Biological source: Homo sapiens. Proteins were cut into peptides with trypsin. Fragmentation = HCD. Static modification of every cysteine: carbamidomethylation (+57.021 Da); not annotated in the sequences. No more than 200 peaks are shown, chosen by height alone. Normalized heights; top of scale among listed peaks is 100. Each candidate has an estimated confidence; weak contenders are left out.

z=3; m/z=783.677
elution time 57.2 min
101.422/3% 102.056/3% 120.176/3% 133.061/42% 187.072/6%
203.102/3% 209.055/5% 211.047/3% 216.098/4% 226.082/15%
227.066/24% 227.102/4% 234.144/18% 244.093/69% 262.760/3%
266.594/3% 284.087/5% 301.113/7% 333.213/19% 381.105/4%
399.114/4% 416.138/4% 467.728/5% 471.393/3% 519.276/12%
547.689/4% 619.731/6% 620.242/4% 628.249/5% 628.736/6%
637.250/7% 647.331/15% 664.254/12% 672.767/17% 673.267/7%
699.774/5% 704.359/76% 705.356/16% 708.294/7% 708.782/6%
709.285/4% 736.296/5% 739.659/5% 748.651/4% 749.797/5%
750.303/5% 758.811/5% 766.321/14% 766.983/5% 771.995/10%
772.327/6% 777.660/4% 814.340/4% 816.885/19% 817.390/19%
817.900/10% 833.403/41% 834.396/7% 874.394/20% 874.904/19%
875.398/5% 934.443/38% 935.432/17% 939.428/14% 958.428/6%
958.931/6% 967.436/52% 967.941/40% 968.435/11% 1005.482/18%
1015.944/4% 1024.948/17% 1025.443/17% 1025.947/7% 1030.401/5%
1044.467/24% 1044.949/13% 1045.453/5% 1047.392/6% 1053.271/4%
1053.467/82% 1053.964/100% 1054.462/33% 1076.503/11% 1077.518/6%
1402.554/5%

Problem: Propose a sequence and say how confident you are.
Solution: DQGDGEDSRSPEAATEGGAGEVSK - secure

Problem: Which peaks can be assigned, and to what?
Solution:
ion	m/z
y2	234.14
y3	333.21
y5	519.28
y7	647.33
y8	704.36
y9	833.40
y10	934.44
y10++	467.73
y11	1005.48
y12	1076.50
y17++	816.89
y18++	874.39
y20++	967.44
y21++	1024.95
y22++	1053.47
b2	244.09
b3	301.11
b4	416.14
b10	1047.39
b12++	637.25
b13++	672.77
b14++	708.29
b15++	758.81
y20-H2O++	958.43
y21-H2O++	1015.94
y22-H2O++	1044.47
y22-NH3++	1044.95
b2-H2O	226.08
b2-NH3	227.07
b3-NH3	284.09
b4-NH3	399.11
b12-H2O++	628.25
b12-NH3++	628.74
b13-NH3++	664.25
b14-NH3++	699.77
b15-H2O++	749.80
a2	216.10
p-H2O+++	777.66
internal GE	187.07
internal PE	227.10
E immonium	102.06
b13++ 13C	673.27
y8 13C	705.36
b15-H2O++ 13C	750.30
y17++ 13C	817.39
y18++ 13C	874.90
y18++ 13C2	875.40
y20-H2O++ 13C	958.93
y20++ 13C	967.94
y20++ 13C2	968.44
y21++ 13C	1025.44
y21++ 13C2	1025.95
y22-NH3++ 13C	1045.45
y22++ 13C	1053.96
y22++ 13C2	1054.46